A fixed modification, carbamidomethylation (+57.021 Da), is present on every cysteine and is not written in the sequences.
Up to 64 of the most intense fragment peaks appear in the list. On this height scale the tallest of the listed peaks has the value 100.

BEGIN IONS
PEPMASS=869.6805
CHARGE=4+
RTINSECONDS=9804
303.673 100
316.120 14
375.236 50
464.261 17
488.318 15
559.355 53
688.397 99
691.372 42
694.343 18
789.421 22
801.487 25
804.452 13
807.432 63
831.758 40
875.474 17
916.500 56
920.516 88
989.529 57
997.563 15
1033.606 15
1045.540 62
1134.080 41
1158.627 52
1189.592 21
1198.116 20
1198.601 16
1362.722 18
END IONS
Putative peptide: LNHVETLILDEADEM(ox)LNM(ox)GFLEDIEAIISR [probable, 90%]
Molecular formula: C150H243N37O53S2; Matched intensity: 62%; Protein: DEAD-box ATP-dependent RNA helicase CshA (cshA, A0AAX1K0W5); Position in protein: 141-170; Measured neutral mass: 3474.693 Da
Assignments: 688.397: y6, 920.516: b8, 807.432: b7, 1045.540: y9, 916.500: y8, 559.355: y5, 1158.627: y10, 375.236: y3, 801.487: y7, 789.421: b7-H2O, 1362.722: y12, 694.343: b6, 464.261: b4, 488.318: y4, 1033.606: b9

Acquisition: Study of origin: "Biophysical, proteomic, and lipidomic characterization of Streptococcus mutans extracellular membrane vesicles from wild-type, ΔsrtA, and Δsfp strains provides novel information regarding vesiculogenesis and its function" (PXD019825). Organism(s): Streptococcus mutans serotype C. Experimental condition: material: cytoplasmic membrane; medium: Terleckyj defined medium; genotype: wild type. The digest was prepared with trypsin. Mass spectrometer: Q Exactive HF.